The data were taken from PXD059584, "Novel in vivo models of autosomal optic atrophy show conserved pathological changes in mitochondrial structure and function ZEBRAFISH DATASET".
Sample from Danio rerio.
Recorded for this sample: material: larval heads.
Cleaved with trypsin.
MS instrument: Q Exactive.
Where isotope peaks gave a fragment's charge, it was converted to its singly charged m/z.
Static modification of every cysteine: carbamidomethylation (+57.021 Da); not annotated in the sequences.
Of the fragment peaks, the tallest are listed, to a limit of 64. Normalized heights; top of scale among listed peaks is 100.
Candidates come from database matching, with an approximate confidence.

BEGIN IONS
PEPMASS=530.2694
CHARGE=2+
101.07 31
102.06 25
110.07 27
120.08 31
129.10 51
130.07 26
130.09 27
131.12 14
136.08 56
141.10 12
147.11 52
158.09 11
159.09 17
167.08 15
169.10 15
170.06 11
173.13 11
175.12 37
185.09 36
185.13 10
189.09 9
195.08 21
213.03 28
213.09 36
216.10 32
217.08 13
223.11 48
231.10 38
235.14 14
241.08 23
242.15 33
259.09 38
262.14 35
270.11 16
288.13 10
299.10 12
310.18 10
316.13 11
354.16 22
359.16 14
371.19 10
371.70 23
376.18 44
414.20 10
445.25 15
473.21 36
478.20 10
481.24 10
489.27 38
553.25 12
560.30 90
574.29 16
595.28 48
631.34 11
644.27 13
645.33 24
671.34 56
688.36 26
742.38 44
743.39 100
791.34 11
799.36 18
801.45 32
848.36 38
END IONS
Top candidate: EELQALNDK
Estimated confidence: high, 99%
Mods: none | Chemical formula: C44H74N12O18 | Calculated monoisotopic mass: 1058.5244 Da | Intensity explained: 39% | Bonds covered: 7 of 8 | Source protein: Uncharacterized protein LOC566445 (si:dkey-183i3.5, A0AB13A9X0) | Measured neutral mass: 1058.524 Da | Stretches of unproven order: none
Marked peaks: 147.11: y1, 262.14: y2, 376.18: y3, 489.27: y4, 560.30: y5, 688.36: y6, 801.45: y7, 259.09: b2, 129.10: y1-H2O, 130.09: y1-NH3, 359.16: y3-NH3, 671.34: y6-NH3, 241.08: b2-H2O, 354.16: b3-H2O, 102.06: a1, 231.10: a2, 371.19: internal ELQ, 414.20: internal ALND, 101.07: immonium Q